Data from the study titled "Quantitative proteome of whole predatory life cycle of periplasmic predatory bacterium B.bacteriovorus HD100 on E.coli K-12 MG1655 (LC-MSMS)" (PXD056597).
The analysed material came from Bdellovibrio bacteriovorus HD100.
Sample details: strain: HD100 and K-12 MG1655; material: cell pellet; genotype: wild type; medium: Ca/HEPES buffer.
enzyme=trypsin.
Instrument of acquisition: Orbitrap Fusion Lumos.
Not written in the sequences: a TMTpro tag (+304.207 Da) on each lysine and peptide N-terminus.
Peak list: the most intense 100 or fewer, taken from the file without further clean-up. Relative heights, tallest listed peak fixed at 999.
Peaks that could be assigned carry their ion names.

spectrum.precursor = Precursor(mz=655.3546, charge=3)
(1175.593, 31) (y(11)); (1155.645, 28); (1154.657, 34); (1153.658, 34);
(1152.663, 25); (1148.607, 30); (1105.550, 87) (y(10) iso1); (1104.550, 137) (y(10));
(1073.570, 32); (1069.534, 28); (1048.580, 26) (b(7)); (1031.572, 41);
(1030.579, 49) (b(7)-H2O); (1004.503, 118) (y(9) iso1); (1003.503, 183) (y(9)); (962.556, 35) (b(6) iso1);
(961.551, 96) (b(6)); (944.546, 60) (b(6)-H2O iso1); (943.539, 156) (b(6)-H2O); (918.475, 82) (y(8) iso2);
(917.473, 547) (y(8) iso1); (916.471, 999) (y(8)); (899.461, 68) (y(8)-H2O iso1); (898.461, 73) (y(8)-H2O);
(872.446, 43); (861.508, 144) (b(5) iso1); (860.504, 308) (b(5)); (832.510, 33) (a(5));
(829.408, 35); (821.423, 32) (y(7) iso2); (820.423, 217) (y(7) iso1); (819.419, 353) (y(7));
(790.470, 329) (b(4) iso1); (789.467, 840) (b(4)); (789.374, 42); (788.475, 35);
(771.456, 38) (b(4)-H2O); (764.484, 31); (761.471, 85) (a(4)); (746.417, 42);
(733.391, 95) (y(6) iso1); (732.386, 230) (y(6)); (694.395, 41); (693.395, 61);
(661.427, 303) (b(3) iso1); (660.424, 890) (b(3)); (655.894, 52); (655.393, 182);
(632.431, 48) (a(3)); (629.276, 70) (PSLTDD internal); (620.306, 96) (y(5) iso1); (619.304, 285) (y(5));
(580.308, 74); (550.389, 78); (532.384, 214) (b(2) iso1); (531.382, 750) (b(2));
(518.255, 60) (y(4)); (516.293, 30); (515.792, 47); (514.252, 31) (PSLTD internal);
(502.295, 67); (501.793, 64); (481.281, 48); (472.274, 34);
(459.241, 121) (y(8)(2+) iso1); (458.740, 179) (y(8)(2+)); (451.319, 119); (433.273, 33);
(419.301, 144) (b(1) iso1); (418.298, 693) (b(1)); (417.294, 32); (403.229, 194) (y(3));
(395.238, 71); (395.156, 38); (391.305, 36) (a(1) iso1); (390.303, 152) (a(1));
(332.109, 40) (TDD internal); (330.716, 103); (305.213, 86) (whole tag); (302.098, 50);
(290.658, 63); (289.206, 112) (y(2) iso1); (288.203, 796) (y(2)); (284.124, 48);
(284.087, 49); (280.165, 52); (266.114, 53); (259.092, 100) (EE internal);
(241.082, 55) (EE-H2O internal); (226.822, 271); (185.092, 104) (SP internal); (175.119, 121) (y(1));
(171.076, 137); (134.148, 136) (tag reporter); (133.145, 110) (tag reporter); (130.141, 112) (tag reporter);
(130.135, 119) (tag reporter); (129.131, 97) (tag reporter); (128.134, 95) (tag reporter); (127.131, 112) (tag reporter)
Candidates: {"IIEEATSPSLTDDLR": 0.99}
PTMs: only the fixed ones | Elemental formula: C78[13C]7H143N19[15N]2O31 | Share of listed intensity explained: 83% | Bond coverage: 14 of 14 | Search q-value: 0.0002 | Source protein: Pyruvate carboxylase (Bd3578, Q6MHG7) | Position in protein: 240-254 | Observed mass: 1963.042 Da